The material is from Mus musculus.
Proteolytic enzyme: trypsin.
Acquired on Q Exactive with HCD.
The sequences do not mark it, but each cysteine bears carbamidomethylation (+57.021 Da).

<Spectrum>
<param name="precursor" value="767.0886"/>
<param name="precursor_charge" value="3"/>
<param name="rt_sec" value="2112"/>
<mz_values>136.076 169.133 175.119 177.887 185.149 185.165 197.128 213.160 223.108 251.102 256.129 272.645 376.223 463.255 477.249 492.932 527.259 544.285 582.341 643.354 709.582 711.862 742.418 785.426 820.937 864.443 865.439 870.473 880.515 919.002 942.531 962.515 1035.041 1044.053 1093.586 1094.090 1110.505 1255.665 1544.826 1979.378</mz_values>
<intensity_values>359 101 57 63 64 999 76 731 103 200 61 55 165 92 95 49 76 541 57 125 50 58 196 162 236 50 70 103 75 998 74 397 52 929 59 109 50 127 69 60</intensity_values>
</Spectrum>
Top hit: IVYSPVAGTRPSESIVVPGNTR, 0.99
Elemental formula: C101H167N29O32
Calculated monoisotopic mass: 2298.2332 Da
Precursor error: +4.7 ppm
Matched intensity: 89%
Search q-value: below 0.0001
From protein: Collagen alpha-1(XII) chain (Col12a1, Q60847)
Species: Mus musculus
Precursor neutral mass: 2298.244 Da
Fragment ions:
Imm-Y	136.076
internal PV-CO	169.133
y1+	175.119
a2+	185.165
internal PV	197.128
b2+	213.160
internal YS-CO	223.108
internal YS	251.102
y5++	272.645
b3+	376.223
b4+	463.255
y5-NH3+	527.259
y5+	544.285
y6+	643.354
y7+	742.418
y15++	785.426
y16++	820.937
y17++	870.473
y18++	919.002
y9+	942.531
y19++	962.515
y20-H2O++	1035.041
y20++	1044.053
y21++	1093.586
y21++ isotope	1094.090
y12+	1255.665